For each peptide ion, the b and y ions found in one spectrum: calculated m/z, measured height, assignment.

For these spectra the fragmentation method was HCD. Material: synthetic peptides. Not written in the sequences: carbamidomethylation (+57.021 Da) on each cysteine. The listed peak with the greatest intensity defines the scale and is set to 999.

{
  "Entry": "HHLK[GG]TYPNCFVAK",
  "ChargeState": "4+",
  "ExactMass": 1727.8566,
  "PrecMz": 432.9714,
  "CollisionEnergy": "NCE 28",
  "peaks": [[147.113, 879, "y1"], [218.150, 919, "y2"], [275.125, 220, "b2"], [312.662, 80, "y5(2+)"], [315.677, 120, "b4(2+)"], [317.218, 999, "y3"], [369.189, 170, "b8(3+)"], [388.209, 110, "b3"], [418.210, 70, "y7(2+)"], [447.733, 539, "b6(2+)"], [464.287, 559, "y4"], [496.259, 220, "b7(2+)"], [531.273, 80, "y12(3+)"], [553.281, 240, "b8(2+)"], [624.317, 450, "y5"], [630.347, 170, "b4"], [633.296, 290, "b9(2+)"], [731.395, 80, "b5"], [738.360, 90, "y6"], [894.458, 280, "b6"]]
}

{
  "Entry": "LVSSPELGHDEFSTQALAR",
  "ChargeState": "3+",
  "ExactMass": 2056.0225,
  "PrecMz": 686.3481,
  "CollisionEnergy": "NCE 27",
  "peaks": [[175.119, 20, "y1"], [213.160, 220, "b2"], [300.192, 20, "b3"], [359.240, 10, "y3"], [387.224, 10, "b4"], [430.277, 20, "y4"], [558.336, 10, "y5"], [637.810, 20, "y11(2+)"], [659.383, 20, "y6"], [666.321, 30, "y12(2+)"], [722.863, 40, "y13(2+)"], [746.416, 30, "y7"], [787.384, 10, "y14(2+)"], [835.910, 360, "y15(2+)"], [879.426, 110, "y16(2+)"], [893.484, 20, "y8"], [922.942, 999, "y17(2+)"], [972.477, 70, "y18(2+)"], [1022.527, 20, "y9"], [1137.553, 30, "y10"], [1274.612, 20, "y11"], [1331.634, 30, "y12"]]
}

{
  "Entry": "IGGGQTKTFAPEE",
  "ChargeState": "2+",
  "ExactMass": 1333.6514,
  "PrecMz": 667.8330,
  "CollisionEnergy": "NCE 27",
  "peaks": [[148.060, 60, "y1"], [171.113, 40, "b2"], [228.134, 20, "b3"], [277.103, 40, "y2"], [285.156, 10, "b4"], [374.156, 999, "y3"], [413.214, 30, "b5"], [445.193, 110, "y4"], [481.259, 20, "b10(2+)"], [514.262, 20, "b6"], [529.785, 40, "b11(2+)"], [594.306, 50, "b12(2+)"], [642.357, 30, "b7"], [743.405, 30, "b8"], [821.404, 30, "y7"], [890.473, 80, "b9"], [922.452, 50, "y8"], [961.510, 639, "b10"], [1107.532, 10, "y10"], [1164.553, 30, "y11"], [1187.605, 30, "b12"], [1221.575, 60, "y12"]]
}

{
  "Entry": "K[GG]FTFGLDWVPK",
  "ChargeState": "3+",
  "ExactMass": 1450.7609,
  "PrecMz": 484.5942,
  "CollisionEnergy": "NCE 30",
  "peaks": [[147.113, 90, "y1"], [244.166, 999, "y2"], [265.160, 30, "y4(2+)"], [343.234, 180, "y3"], [379.216, 30, "y6(2+)"], [390.214, 180, "b2"], [407.727, 10, "y7(2+)"], [481.261, 20, "y8(2+)"], [491.261, 330, "b3"], [529.313, 200, "y4"], [638.330, 80, "b4"], [644.340, 470, "y5"], [695.351, 420, "b5"], [757.424, 90, "y6"], [808.435, 50, "b6"], [814.446, 290, "y7"], [923.462, 80, "b7"], [961.514, 60, "y8"], [1109.542, 40, "b8"]]
}

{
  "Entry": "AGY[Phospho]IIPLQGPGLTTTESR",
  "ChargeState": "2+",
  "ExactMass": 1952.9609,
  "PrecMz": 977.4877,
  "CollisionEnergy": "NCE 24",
  "peaks": [[262.151, 20, "y2"], [372.096, 90, "b3"], [485.180, 470, "b4"], [492.241, 10, "y4"], [593.289, 20, "y5"], [598.264, 649, "b5"], [678.859, 220, "y13(2+)"], [694.337, 40, "y6"], [695.316, 30, "b6"], [735.402, 80, "y14(2+)"], [808.400, 50, "b7"], [936.459, 120, "b8"], [961.495, 90, "y9"], [993.481, 50, "b9"], [1018.516, 230, "y10"], [1146.575, 70, "y11"], [1147.555, 20, "b11"], [1259.659, 20, "y12"], [1260.639, 30, "b12"], [1356.712, 999, "y13"], [1469.796, 40, "y14"]]
}

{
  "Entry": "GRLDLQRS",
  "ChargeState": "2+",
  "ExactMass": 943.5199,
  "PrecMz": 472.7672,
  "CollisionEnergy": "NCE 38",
  "peaks": [[106.050, 44, "y1"], [214.130, 162, "b2"], [221.624, 15, "b4(2+)"], [262.151, 73, "y2"], [278.166, 59, "b5(2+)"], [327.214, 44, "b3"], [342.195, 15, "b6(2+)"], [390.210, 73, "y3"], [420.246, 132, "b7(2+)"], [442.241, 999, "b4"], [503.294, 543, "y4"], [555.325, 382, "b5"], [618.321, 382, "y5"], [683.383, 250, "b6"], [731.405, 397, "y6"]]
}

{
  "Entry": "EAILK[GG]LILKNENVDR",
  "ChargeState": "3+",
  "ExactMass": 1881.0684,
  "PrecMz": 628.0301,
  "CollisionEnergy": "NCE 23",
  "peaks": [[175.119, 60, "y1"], [201.087, 260, "b2"], [290.146, 20, "y2"], [314.171, 180, "b3"], [373.675, 30, "y6(2+)"], [389.214, 30, "y3"], [427.255, 40, "b4"], [437.723, 320, "y7(2+)"], [494.265, 250, "y8(2+)"], [503.257, 170, "y4"], [550.807, 190, "y9(2+)"], [568.874, 20, "b9(2+)"], [607.349, 509, "y10(2+)"], [625.895, 30, "b10(2+)"], [632.300, 80, "y5"], [669.393, 40, "b5"], [690.417, 60, "b11(2+)"], [728.418, 769, "y11(2+)"], [746.343, 180, "y6"], [782.477, 30, "b6"], [784.960, 999, "y12(2+)"], [796.972, 10, "b13(2+)"], [841.502, 589, "y13(2+)"], [854.486, 20, "b14(2+)"], [874.438, 20, "y7"], [877.020, 50, "y14(2+)"], [895.561, 40, "b7"], [987.522, 20, "y8"], [1008.645, 60, "b8"]]
}

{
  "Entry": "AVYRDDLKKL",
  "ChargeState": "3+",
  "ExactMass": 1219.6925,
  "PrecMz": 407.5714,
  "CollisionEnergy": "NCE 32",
  "peaks": [[132.102, 138, "y1"], [171.113, 190, "b2"], [251.192, 258, "y4(2+)"], [260.197, 999, "y2"], [388.292, 327, "y3"], [444.269, 52, "y7(2+)"], [501.376, 86, "y4"], [525.801, 568, "y8(2+)"], [575.335, 138, "y9(2+)"], [605.304, 86, "b5"], [720.331, 448, "b6"], [731.430, 52, "y6"], [833.415, 69, "b7"], [961.510, 69, "b8"]]
}

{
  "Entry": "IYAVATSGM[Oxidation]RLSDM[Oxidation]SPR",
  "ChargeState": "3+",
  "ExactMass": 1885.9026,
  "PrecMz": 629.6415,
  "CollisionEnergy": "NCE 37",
  "peaks": [[175.119, 95, "y1"], [272.172, 190, "y2"], [277.155, 999, "b2"], [348.192, 428, "b3"], [359.204, 71, "y3"], [447.260, 12, "b4"], [489.245, 24, "y8(2+)"], [506.239, 321, "y4"], [634.790, 48, "y11(2+)"], [685.314, 71, "y12(2+)"], [706.377, 440, "b7"], [708.298, 48, "y6"], [720.832, 178, "y13(2+)"], [770.366, 83, "y14(2+)"], [805.885, 143, "y15(2+)"], [821.382, 36, "y7"], [856.903, 24, "b16(2+)"], [887.417, 36, "y16(2+)"]]
}

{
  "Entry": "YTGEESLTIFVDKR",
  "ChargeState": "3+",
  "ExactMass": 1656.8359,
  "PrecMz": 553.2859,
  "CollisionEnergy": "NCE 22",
  "peaks": [[152.111, 10, "y2(2+)"], [265.118, 210, "b2"], [303.214, 30, "y2"], [332.692, 10, "y5(2+)"], [418.241, 10, "y3"], [517.309, 10, "y4"], [539.816, 40, "y9(2+)"], [604.338, 70, "y10(2+)"], [664.378, 40, "y5"], [668.859, 30, "y11(2+)"], [697.370, 999, "y12(2+)"], [747.894, 320, "y13(2+)"], [777.462, 20, "y6"], [878.509, 20, "y7"]]
}

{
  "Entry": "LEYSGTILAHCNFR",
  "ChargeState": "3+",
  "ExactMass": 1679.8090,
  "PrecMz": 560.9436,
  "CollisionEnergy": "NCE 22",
  "peaks": [[243.134, 340, "b2"], [406.197, 20, "b3"], [459.224, 20, "y7(2+)"], [515.766, 10, "y8(2+)"], [566.290, 20, "y9(2+)"], [594.801, 100, "y10(2+)"], [596.261, 10, "y4"], [638.317, 220, "y11(2+)"], [719.848, 999, "y12(2+)"], [733.320, 30, "y5"], [784.370, 160, "y13(2+)"], [804.357, 40, "y6"], [917.441, 30, "y7"]]
}

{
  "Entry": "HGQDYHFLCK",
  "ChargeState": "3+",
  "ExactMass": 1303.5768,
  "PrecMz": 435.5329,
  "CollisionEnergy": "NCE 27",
  "peaks": [[147.113, 150, "y1"], [195.088, 150, "b2"], [307.143, 350, "y2"], [323.146, 70, "b3"], [352.681, 450, "y5(2+)"], [369.651, 569, "b6(2+)"], [420.228, 230, "y3"], [434.213, 859, "y6(2+)"], [438.173, 999, "b4"], [443.186, 440, "b7(2+)"], [491.726, 30, "y7(2+)"], [499.728, 170, "b8(2+)"], [555.755, 20, "y8(2+)"], [567.296, 659, "y4"], [579.743, 70, "b9(2+)"], [584.266, 260, "y9(2+)"], [601.237, 470, "b5"], [704.355, 130, "y5"], [738.295, 100, "b6"], [867.418, 20, "y6"], [885.364, 20, "b7"], [982.445, 40, "y7"], [998.448, 10, "b8"]]
}

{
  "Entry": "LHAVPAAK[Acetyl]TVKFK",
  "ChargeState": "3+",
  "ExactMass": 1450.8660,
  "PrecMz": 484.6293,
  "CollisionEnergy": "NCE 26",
  "peaks": [[147.113, 60, "y1"], [251.150, 440, "b2"], [259.658, 50, "b5(2+)"], [294.181, 90, "y2"], [295.176, 20, "b6(2+)"], [311.700, 60, "y5(2+)"], [322.187, 140, "b3"], [330.695, 20, "b7(2+)"], [396.753, 80, "y6(2+)"], [415.748, 30, "b8(2+)"], [421.256, 200, "b4"], [422.276, 70, "y3"], [432.271, 80, "y7(2+)"], [466.272, 20, "b9(2+)"], [516.316, 999, "y9(2+)"], [521.345, 90, "y4"], [565.850, 120, "y10(2+)"], [589.346, 90, "b6"], [601.369, 380, "y11(2+)"], [622.392, 280, "y5"], [653.388, 30, "b12(2+)"], [660.383, 50, "b7"], [669.898, 70, "y12(2+)"], [792.498, 110, "y6"], [830.488, 20, "b8"], [863.535, 80, "y7"], [934.572, 40, "y8"], [1031.625, 110, "y9"]]
}